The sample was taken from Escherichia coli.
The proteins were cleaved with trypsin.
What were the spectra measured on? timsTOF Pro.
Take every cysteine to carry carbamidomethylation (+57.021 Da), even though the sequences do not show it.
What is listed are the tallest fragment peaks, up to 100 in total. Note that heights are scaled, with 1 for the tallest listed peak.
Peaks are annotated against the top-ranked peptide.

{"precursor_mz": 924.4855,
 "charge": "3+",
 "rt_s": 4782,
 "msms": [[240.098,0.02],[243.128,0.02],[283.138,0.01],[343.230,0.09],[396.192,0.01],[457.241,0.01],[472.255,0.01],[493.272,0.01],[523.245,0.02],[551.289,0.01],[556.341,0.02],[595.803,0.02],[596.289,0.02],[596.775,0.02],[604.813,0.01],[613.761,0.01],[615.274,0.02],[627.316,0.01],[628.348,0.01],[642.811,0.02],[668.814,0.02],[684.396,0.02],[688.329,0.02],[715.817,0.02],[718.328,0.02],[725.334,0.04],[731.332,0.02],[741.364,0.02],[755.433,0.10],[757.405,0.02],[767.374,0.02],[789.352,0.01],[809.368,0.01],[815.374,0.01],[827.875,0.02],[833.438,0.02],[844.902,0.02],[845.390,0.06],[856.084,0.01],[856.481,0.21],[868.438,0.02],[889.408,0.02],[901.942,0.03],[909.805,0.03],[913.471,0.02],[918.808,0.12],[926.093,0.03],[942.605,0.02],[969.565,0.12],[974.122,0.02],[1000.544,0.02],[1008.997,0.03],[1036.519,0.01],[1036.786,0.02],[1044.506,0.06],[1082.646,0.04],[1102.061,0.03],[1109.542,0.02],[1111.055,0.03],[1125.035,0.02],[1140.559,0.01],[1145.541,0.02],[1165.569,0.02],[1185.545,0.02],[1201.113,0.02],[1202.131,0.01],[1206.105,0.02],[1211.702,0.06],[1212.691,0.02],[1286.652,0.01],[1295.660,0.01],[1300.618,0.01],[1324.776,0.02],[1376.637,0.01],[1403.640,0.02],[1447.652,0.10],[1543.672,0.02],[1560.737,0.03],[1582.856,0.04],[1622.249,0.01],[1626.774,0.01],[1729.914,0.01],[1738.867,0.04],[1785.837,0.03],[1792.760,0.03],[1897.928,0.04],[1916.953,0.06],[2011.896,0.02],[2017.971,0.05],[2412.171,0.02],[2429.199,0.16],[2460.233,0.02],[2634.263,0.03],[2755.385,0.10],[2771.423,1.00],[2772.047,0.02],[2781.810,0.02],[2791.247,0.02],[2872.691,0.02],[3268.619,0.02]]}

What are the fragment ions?
m/z 2771.42: precursor
m/z 856.48: y8
m/z 2429.20: b22
m/z 918.81: precursor-NH3+++
m/z 969.57: y9
m/z 1447.65: b13
m/z 755.43: y7
m/z 343.23: y3
m/z 1044.51: b10
m/z 845.39: b15++
m/z 1211.70: y11
m/z 1082.65: y10
m/z 1738.87: b16-CH4SO
m/z 1582.86: y14-NH3
m/z 1897.93: b17-H2O
m/z 1785.84: b16-NH3
m/z 901.94: b16++
m/z 1009.00: b18++
m/z 1560.74: b14
m/z 2412.17: b22-NH3
m/z 556.34: y5
m/z 684.40: y6
m/z 715.82: b13-NH3++
m/z 1165.57: b21++
m/z 1206.11: b22-H2O++
m/z 1324.78: y12
m/z 1300.62: b12

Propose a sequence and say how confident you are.
GQKPGEGYNIQQM(ox)LEILTAQNVPVK [confident]

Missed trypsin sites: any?
No.

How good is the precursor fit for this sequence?
The m/z calculates to 924.4847, so the error is +0.8 ppm.

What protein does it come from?
Protein YchN (ychN, P0AB53), residues 52 to 76.